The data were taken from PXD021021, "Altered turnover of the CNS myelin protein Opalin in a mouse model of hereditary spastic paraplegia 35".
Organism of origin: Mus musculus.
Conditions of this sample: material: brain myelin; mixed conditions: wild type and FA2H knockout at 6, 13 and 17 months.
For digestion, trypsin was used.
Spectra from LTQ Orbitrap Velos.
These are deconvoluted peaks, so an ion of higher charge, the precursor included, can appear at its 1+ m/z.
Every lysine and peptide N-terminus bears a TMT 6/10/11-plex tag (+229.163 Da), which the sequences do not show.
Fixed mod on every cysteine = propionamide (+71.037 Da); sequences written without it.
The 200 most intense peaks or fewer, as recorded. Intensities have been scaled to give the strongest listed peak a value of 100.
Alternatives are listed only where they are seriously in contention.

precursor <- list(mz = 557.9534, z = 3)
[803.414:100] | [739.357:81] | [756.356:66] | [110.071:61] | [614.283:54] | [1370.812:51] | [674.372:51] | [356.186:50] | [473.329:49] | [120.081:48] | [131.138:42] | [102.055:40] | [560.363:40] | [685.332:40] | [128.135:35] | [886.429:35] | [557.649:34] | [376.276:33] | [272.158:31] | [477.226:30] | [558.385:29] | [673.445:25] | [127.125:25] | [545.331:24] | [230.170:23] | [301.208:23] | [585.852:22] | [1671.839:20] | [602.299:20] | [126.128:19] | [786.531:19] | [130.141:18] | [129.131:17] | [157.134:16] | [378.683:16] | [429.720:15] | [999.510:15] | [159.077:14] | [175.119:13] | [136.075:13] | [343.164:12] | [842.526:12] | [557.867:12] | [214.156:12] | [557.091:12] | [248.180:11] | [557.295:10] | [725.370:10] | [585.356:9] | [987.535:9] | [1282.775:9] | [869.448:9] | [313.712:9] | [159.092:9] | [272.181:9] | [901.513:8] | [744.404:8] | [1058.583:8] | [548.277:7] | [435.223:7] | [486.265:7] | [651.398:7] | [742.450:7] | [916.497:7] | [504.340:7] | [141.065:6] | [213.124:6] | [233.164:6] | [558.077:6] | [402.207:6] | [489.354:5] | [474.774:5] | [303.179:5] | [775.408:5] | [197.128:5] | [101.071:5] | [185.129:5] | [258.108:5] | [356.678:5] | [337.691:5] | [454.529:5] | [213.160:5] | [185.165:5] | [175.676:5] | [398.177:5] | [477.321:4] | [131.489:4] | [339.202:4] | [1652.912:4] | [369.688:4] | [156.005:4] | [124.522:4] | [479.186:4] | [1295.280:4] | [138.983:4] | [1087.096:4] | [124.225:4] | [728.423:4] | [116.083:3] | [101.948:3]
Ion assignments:
  102.055 immonium E
  110.071 immonium H
  120.081 immonium F
  126.128 reporter
  127.125 reporter
  128.135 reporter
  129.131 reporter
  130.141 reporter
  131.138 reporter
  175.119 y1
  230.170 cleaved tag
  301.208 b1
  303.179 y3
  343.164 y6^2+
  378.683 y7^2+
  435.223 y8^2+
  477.226 y4
  545.331 b3
  614.283 y5
  674.372 b4
  685.332 y6
  756.356 y7
  803.414 b5
  869.448 y8
  916.497 b6
  987.535 b7
  1058.583 b8
  1671.839 parent
Possible sequences:
1) APFEEIAAHCGAR	secure, 99%
Modifications: only the fixed ones | Monoisotopic mass: 1670.8402 Da | Mass error: -1.1 ppm | Bonds covered: 10 of 12 | Protein: Protein EFR3 homolog B (Efr3b, Q6ZQ18) | Residues the ladder does not order: P2-F3, G11-A12